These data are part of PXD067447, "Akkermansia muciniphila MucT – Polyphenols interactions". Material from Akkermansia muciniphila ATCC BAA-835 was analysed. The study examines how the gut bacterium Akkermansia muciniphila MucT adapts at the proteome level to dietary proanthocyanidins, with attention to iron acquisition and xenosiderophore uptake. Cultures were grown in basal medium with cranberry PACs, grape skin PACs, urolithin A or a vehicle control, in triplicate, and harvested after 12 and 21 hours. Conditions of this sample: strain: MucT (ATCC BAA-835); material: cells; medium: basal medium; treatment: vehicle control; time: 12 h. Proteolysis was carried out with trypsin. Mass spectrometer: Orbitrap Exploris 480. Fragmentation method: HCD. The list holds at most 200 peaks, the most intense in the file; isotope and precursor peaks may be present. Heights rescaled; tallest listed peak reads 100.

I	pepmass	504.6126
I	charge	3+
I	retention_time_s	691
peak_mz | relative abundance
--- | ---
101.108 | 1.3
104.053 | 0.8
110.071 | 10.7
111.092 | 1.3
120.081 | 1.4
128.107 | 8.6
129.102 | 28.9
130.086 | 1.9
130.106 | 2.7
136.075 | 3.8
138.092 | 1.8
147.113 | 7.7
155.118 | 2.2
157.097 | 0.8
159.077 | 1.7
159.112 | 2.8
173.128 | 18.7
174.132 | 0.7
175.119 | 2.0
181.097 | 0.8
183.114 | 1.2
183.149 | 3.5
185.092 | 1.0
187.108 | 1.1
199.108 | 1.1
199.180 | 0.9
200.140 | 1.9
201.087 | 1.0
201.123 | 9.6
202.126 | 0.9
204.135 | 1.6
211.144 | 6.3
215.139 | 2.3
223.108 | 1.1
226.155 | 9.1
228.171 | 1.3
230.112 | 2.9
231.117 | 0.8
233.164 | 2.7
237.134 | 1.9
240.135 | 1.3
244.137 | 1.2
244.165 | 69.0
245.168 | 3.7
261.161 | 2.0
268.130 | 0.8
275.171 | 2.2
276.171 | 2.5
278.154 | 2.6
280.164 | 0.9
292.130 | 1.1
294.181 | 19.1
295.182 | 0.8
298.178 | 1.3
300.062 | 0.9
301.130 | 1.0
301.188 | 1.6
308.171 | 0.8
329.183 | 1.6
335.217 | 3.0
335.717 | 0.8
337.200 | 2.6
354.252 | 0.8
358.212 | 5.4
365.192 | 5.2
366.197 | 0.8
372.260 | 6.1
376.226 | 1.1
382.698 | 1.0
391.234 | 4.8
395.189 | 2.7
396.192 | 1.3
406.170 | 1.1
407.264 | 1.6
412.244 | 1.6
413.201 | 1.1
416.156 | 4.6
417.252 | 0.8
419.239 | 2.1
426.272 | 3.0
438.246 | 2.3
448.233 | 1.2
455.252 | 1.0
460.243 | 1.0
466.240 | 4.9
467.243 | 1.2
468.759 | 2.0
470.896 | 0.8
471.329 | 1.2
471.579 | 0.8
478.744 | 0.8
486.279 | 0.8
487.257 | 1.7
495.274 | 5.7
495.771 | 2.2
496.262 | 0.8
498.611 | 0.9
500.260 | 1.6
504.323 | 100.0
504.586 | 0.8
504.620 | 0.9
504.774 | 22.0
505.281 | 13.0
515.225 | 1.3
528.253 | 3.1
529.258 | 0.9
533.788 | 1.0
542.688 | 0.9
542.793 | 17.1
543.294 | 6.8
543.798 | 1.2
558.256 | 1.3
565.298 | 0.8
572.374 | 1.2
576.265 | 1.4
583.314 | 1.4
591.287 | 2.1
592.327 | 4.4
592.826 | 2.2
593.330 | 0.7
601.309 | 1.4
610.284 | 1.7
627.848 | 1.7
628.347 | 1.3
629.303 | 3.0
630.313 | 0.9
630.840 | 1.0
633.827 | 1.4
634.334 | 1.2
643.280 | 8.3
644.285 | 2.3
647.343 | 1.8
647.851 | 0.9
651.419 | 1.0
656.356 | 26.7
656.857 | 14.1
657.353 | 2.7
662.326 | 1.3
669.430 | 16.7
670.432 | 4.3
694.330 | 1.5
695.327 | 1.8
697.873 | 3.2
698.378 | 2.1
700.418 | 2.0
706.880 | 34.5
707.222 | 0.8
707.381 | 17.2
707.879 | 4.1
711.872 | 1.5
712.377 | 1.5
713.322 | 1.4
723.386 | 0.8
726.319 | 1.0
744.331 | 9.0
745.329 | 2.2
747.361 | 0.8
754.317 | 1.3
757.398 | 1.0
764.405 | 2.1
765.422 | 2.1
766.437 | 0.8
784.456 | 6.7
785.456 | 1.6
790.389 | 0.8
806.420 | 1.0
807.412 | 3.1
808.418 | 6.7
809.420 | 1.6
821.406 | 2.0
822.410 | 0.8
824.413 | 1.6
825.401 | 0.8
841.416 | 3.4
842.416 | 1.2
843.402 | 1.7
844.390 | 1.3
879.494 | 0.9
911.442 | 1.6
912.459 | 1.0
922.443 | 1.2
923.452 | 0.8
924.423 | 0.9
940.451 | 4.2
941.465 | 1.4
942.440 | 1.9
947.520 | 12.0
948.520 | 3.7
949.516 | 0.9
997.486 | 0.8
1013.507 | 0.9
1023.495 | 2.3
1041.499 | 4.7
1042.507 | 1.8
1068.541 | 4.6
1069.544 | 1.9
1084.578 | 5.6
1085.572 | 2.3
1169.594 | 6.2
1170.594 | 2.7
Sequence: VTGAVHYDPTVKPK - 0.99
Mods: none | Elemental formula: C69H110N18O20 | Calculated mass: 1510.8144 Da | Mass error: +1.1 ppm | Explained intensity: 53% | Bonds covered: 13 of 13 | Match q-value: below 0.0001 | Protein match: Molecular chaperone (Amuc_1789, B2UMQ1) | Protein's organism: Akkermansia muciniphila
Fragment ions:
101.108 imm(K)
110.071 imm(H)
129.102 y1-18
130.086 y1-17
130.106 y1-18 isotope
136.075 imm(Y)
147.113 y1
159.077 internal-TG
173.128 a2
174.132 a2 isotope
181.097 internal-PT-18
183.114 b2-18
199.108 internal-PT
201.123 b2
202.126 b2 isotope
226.155 y2-18
228.171 internal-VK
230.112 internal-TGA
231.117 internal-TGA isotope
237.134 internal-VH
240.135 b3-18
244.165 y2
245.168 y2 isotope
280.164 internal-PTV-18
298.178 internal-PTV
301.130 internal-HY
301.188 a4
308.171 internal-AVH
329.183 b4
335.217 y6^2+
335.717 y6^2+ isotope
354.252 y3-18
365.192 internal-GAVH
366.197 internal-GAVH isotope
372.260 y3
413.201 b8-18^2+
416.156 internal-HYD
426.272 internal-PTVK
471.329 y4
498.611 precursor-18^3+
515.225 internal-VHYD
533.788 y9-18^2+
542.793 y9^2+
543.294 y9^2+ isotope
543.798 y9^2+ 2nd isotope
572.374 y5
592.327 y10^2+
592.826 y10^2+ isotope
593.330 y10^2+ 2nd isotope
627.848 y11^2+
628.347 y11^2+ isotope
651.419 y6-18
656.356 y12^2+
656.857 y12^2+ isotope
657.353 y12^2+ 2nd isotope
669.430 y6
670.432 y6 isotope
697.873 y13-18^2+
698.378 y13-18^2+ isotope
706.880 y13^2+
707.381 y13^2+ isotope
707.879 y13^2+ 2nd isotope
784.456 y7
785.456 y7 isotope
843.402 b8
912.459 a9
922.443 b9-18
923.452 b9-18 isotope
940.451 b9
947.520 y8
948.520 y8 isotope
949.516 y8 2nd isotope
1013.507 a10
1023.495 b10-18
1041.499 b10
1042.507 b10 isotope
1084.578 y9
1085.572 y9 isotope